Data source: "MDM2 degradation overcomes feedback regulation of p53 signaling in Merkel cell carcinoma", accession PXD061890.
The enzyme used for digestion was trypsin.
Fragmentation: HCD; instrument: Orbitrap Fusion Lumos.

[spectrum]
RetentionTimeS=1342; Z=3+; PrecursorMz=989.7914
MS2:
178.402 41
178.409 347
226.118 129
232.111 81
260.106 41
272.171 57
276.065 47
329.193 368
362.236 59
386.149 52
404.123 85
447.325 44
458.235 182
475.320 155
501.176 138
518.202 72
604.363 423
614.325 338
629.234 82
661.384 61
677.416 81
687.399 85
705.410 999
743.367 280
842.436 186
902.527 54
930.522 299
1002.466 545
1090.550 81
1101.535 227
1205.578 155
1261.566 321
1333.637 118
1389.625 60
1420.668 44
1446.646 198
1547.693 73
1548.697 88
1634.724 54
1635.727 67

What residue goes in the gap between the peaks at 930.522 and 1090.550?
The separation is 160.028, consistent with cysteine (C) with carbamidomethylation at residue mass 160.031.

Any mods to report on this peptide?
Yes, the peptide carries a TMTpro tag on the N-terminus, carbamidomethylation on C7, carbamidomethylation on C14 and carbamidomethylation on C16.

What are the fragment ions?
272.171: y_2, 329.193: y_3, 458.235: y_4, 614.325: y_6, 743.367: y_7, 842.436: y_8, 1002.466: y_9, 1101.535: y_10, 1261.566: y_11, 1389.625: y_12, 1446.646: y_13, 1547.693: y_14, 1634.724: y_15, 362.236: b_1, 475.320: b_2, 604.363: b_3, 705.410: b_4, 930.522: b_6, 1090.550: b_7, 1205.578: b_8, 1333.637: b_9, 1420.668: b_10, 687.399: b_4-H2O, 447.325: a_2, 677.416: a_4, 902.527: a_6, 226.118: internal-PQ, 232.111: internal-C(+57.02)V-CO, 260.106: internal-C(+57.02)V, 276.065: internal-C(+57.02)D, 386.149: internal-PQC(+57.02), 404.123: internal-QC(+57.02)D, 501.176: internal-PQC(+57.02)D, 629.234: internal-PQC(+57.02)DQ, 1548.697: y_14 iso1, 1635.727: y_15 iso1

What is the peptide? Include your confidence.
1. (+304.21)-GIETPQC(+57.02)DQSTGQC(+57.02)VC(+57.02)VEGVEGPR | 99%